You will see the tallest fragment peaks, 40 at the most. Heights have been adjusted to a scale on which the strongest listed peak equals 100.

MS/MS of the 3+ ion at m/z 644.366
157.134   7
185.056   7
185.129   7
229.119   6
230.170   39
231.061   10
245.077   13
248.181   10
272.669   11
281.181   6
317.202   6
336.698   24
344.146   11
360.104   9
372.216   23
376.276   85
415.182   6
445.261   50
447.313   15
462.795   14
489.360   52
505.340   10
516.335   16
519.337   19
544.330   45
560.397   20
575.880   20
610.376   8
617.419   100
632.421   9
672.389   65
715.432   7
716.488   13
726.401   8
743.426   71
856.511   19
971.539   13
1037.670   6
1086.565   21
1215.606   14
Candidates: {"(tmt)-SQVQALDDEVGALK(tmt)": "very strong, 99%"}
Formula: C78[13C]8H145N19[15N]2O28; Theoretical neutral mass: 1930.0777 Da; Matched intensity: 80%; Protein match: Multimerin-2 (MMRN2, Q9H8L6); Neutral mass: 1930.076 Da; Residues whose order the peaks leave open: none
Peak labels:
157.134   7 <AL-CO internal>
185.056   7 <?>
185.129   7 <AL internal>
229.119   6 <LD internal>
230.170   39 <tag ion>
231.061   10 <DD internal>
245.077   13 <DE internal>
248.181   10 <?>
272.669   11 <?>
281.181   6 <?>
317.202   6 <b1>
336.698   24 <?>
344.146   11 <LDD internal>
360.104   9 <DDE internal>
372.216   23 <?>
376.276   85 <y1>
415.182   6 <ALDD internal>
445.261   50 <b2>
447.313   15 <?>
462.795   14 <?>
489.360   52 <y2>
505.340   10 <?>
516.335   16 <a3>
519.337   19 <?>
544.330   45 <b3>
560.397   20 <y3>
575.880   20 <?>
610.376   8 <?>
617.419   100 <y4>
632.421   9 <?>
672.389   65 <b4>
715.432   7 <a5>
716.488   13 <y5>
726.401   8 <b5-NH3>
743.426   71 <b5>
856.511   19 <b6>
971.539   13 <b7>
1037.670   6 <?>
1086.565   21 <b8>
1215.606   14 <b9>

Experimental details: Species of origin: Homo sapiens. Sample conditions: material: lung tissue; clinical group: never-smoker lung adenocarcinoma without EGFR or ALK alteration; extract: tryptic peptides, high-pH reversed-phase fraction, global proteome; fraction: 3. The proteins were cleaved with trypsin. For these measurements the instrument was Q Exactive and fragmentation was done by HCD.